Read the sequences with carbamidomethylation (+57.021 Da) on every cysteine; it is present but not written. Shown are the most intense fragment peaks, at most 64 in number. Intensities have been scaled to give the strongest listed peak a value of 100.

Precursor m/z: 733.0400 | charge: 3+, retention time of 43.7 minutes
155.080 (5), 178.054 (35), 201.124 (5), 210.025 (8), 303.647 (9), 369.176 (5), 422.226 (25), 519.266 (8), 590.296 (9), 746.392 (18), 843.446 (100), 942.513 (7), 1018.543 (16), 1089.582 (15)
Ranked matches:
1. EVGTEGQLGGQAQVPGVAGTWR: possible, 60%
Measured neutral mass: 2196.098 Da
Assigned peaks: y8 (843.446) | y8++ (422.226) | y7 (746.392) | y4 (519.266) | y9 (942.513) | internal PG (155.080) | b4-H2O (369.176) | a2 (201.124)

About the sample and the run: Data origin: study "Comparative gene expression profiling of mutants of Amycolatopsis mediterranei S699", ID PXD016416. Material from Amycolatopsis mediterranei S699 was analysed. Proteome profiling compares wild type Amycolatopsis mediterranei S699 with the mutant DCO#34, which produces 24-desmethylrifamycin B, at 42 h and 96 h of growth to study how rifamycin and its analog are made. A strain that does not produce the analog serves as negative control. Recorded for this sample: material: cells. Enzyme used for proteolysis: trypsin. The peptides were measured on Q Exactive.